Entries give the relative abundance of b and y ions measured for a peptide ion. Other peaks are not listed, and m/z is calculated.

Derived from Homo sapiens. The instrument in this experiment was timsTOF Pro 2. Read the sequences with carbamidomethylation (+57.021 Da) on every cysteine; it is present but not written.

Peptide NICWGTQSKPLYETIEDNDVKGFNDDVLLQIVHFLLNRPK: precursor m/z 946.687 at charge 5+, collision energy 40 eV
228.134;71 b2
244.166;40 y2
388.165;28 b3
400.267;12 y3
512.806;49 y8^2+
562.340;100 y9^2+
574.244;47 b4
586.779;30 b10^2+
627.394;58 y5
631.266;85 b5
724.853;26 b12^2+
732.313;59 b6
740.478;57 y6
795.996;47 y13^2+
860.372;31 b7
887.546;28 y7
896.440;97 b15^2+
903.043;53 y15^2+
960.557;70 y16^2+
1024.605;12 y8
1119.623;38 y19^2+
1123.673;24 y9
1236.758;15 y10
1246.592;59 b21^2+
1275.103;15 b22^2+
1364.816;38 y11
1469.775;56 y25^2+

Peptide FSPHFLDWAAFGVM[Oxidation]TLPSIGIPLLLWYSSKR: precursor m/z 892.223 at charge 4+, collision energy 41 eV
413.714;54 y6^2+
526.798;95 y8^2+
551.261;25 b9^2+
583.340;37 y9^2+
586.780;33 b10^2+
616.288;70 b5
631.866;42 y10^2+
640.341;52 y5
688.408;14 y11^2+
688.825;49 b12^2+
716.919;49 y12^2+
729.372;12 b6
738.359;24 b13^2+
773.461;23 y13^2+
811.877;100 b14^2+
826.421;38 y6
844.399;65 b7
865.504;59 y15^2+
918.943;29 b16^2+
922.046;27 y16^2+
939.505;23 y7
972.569;49 y17^2+
1030.478;11 b8
1046.087;38 y18^2+
1052.589;35 y8
1101.515;38 b9
1172.552;24 b10
1197.666;12 y21^2+
1262.726;92 y10
1319.621;28 b11
1375.810;45 y11
1376.642;60 b12
1432.831;27 y12
1545.915;29 y13

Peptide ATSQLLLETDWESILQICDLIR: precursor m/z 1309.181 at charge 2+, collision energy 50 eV
288.203;62 y2
401.287;18 y3
501.267;100 b5
516.314;91 y4
614.351;86 b6
676.345;45 y5
727.435;37 b7
789.429;88 y6
917.487;15 y7
957.525;48 b9
1030.571;15 y8
1072.552;49 b10
1143.655;38 y9
1230.688;17 y10
1545.809;38 y12
1587.790;55 b14
1660.836;34 y13

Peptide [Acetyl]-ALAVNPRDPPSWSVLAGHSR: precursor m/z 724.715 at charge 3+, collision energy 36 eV
456.231;57 y4
527.268;100 y5
640.353;82 y6
717.362;59 b13^2+
739.421;93 y7
826.453;30 y8
831.429;32 y15^2+
888.450;44 y16^2+
937.985;52 y17^2+
973.503;26 y18^2+
1293.670;24 y12

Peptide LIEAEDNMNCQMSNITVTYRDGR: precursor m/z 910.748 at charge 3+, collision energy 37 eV
227.175;32 b2
252.138;57 y4^2+
333.670;52 y5^2+
356.218;49 b3
384.193;100 y6^2+
427.255;31 b4
433.728;45 y7^2+
484.251;24 y8^2+
597.815;25 y10^2+
641.331;32 y11^2+
671.325;53 b6
706.851;22 y12^2+
785.368;23 b7
850.896;71 y14^2+
907.917;74 y15^2+
916.408;8 b8
1030.451;22 b9
1030.459;9 y17^2+
1087.972;32 y18^2+
1152.494;19 y19^2+
1188.012;48 y20^2+
1252.534;29 y21^2+
1309.076;10 y22^2+

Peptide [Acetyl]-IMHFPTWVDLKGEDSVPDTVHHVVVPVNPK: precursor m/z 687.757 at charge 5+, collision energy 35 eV
244.166;46 y2
358.208;88 y3
494.801;12 y9^2+
554.330;100 y5
563.330;59 y10^2+
653.398;27 y6
720.902;26 y13^2+
752.466;35 y7
769.428;14 y14^2+
851.535;70 y8
984.513;27 y18^2+
988.594;14 y9
1013.024;41 y19^2+
1055.501;66 b18^2+
1410.724;44 b11